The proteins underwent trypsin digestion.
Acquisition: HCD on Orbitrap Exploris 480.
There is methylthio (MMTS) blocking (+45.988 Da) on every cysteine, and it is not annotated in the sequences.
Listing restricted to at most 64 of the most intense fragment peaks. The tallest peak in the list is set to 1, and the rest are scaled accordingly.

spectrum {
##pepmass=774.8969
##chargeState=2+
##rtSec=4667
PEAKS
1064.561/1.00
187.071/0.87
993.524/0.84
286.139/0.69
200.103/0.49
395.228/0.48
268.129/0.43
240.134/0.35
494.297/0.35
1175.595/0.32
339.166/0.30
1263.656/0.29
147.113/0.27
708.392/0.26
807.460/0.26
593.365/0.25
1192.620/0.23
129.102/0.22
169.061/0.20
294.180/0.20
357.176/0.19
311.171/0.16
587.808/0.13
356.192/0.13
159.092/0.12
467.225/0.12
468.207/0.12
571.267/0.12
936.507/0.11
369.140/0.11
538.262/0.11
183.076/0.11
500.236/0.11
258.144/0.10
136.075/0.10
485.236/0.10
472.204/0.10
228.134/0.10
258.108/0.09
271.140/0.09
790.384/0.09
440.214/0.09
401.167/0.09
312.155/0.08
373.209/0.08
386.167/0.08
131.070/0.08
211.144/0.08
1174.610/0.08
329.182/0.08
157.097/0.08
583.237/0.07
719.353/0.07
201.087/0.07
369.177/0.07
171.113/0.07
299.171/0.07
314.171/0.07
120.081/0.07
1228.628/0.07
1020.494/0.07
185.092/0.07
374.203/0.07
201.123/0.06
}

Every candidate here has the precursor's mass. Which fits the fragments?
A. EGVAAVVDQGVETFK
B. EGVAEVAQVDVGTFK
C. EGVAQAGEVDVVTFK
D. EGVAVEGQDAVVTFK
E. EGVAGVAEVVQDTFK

Candidate C, EGVAQAGEVDVVTFK.

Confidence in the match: almost certain, 99%
Marked peaks: 147.113: y1, 294.180: y2, 395.228: y3, 494.297: y4, 593.365: y5, 708.392: y6, 807.460: y7, 936.507: y8, 993.524: y9, 1064.561: y10, 1192.620: y11, 1263.656: y12, 187.071: b2, 286.139: b3, 357.176: b4, 485.236: b5, 129.102: y1-H2O, 1174.610: y11-H2O, 1175.595: y11-NH3, 587.808: y11-H2O(2+), 169.061: b2-H2O, 268.129: b3-H2O, 339.166: b4-H2O, 467.225: b5-H2O, 468.207: b5-NH3, 538.262: b6-H2O, 258.144: a3, 329.182: a4, 157.097: internal-GV, 171.113: internal-VA, 200.103: internal-AQ, 201.123: internal-VT, 228.134: internal-GVA, 258.108: internal-AGE, 271.140: internal-AQA, 299.171: internal-VAQ, 314.171: internal-VDV, 356.192: internal-GVAQ, 386.167: internal-QAGE, 401.167: internal-GEVD, 120.081: imm F